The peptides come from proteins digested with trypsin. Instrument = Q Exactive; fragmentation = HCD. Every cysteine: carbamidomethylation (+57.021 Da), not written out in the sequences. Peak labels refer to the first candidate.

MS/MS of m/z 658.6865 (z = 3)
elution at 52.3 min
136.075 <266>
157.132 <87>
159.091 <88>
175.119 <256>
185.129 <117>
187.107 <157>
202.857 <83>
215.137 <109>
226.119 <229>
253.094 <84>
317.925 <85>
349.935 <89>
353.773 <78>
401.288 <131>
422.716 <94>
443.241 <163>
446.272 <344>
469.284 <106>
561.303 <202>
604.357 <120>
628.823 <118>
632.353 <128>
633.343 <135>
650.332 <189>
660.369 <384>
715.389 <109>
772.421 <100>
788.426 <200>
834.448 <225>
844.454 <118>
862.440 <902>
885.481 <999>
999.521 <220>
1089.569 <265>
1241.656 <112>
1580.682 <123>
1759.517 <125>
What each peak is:
mz,ion
136.075,immonium Y
175.119,y1+
226.119,int PQ
422.716,b8-H2O++
443.241,y8++
446.272,y4+
469.284,b5+
561.303,y5+
604.357,a6+
632.353,b6+
660.369,y6+
715.389,b7-H2O+
788.426,y7+
834.448,a8+
862.440,b8+
885.481,y8+
999.521,y9+
1089.569,b10+
1241.656,y11+
Candidate sequences:
  ARLGAYTEINPQVDTGIR	0.99
Molecular formula: C85H140N26O28
Error: +2.3 ppm
Bonds covered: 11 of 17
Measured neutral mass: 1973.038 Da
Order not fixed by the main ion series: A1-A5, T15-I17